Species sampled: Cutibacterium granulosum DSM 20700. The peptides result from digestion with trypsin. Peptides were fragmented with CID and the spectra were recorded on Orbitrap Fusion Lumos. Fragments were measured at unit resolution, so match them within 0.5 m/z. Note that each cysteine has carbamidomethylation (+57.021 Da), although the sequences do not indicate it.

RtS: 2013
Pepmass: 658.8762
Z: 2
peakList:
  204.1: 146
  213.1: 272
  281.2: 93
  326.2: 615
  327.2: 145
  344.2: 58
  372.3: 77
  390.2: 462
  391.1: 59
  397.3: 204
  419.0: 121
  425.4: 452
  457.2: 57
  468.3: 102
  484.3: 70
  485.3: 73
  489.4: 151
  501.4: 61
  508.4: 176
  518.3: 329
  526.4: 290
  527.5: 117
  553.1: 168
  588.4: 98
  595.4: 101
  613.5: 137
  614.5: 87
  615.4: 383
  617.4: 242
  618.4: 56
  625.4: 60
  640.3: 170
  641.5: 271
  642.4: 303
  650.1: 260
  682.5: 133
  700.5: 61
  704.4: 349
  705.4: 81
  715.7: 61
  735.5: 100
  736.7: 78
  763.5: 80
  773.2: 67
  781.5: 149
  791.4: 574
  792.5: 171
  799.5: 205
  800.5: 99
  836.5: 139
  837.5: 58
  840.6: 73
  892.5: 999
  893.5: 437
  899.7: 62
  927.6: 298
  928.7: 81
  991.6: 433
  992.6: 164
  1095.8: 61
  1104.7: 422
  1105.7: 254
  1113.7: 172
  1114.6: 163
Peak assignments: 204.1 = y2 +GK; 390.2 = y4 +GE; 518.3 = y5 +Q; 617.4 = y6 +V; 704.4 = y7 +S; 791.4 = y8 +S; 892.5 = y9 +T; 991.6 = y10 +V; 1104.7 = y11 +L; 553.1 = y11^2; 213.1 = b2 +VI; 326.2 = b3 +L; 425.4 = b4 +V; 526.4 = b5 +T; 613.5 = b6 +S; 700.5 = b7 +S; 799.5 = b8 +V; 927.6 = b9 +Q; 1113.7 = b11 +GE; 372.3 = y4-18; 501.4 = y5-17; 508.4 = b5-18; 595.4 = b6-18; 682.5 = b7-18; 781.5 = b8-18; 1095.8 = b11-18; 397.3 = a4; 899.7 = a9; 650.1 = precursor-18^2; 391.1 = y4 iso1; 527.5 = b5 iso1; 618.4 = y6 iso1; 705.4 = y7 iso1; 792.5 = y8 iso1; 800.5 = b8 iso1; 893.5 = y9 iso1; 928.7 = b9 iso1; 992.6 = y10 iso1; 1105.7 = y11 iso1
Peptide: VILVTSSVQGEGK
Confidence: 99%
Modifications: none
Calculated mass: 1315.7347 Da
Precursor error: +2.4 ppm
Explained intensity: 75%
From protein: Capsular exopolysaccharide biosynthesis protein (H641_07747, U1F9K1)
Position in protein: 261-273
Observed mass: 1315.738 Da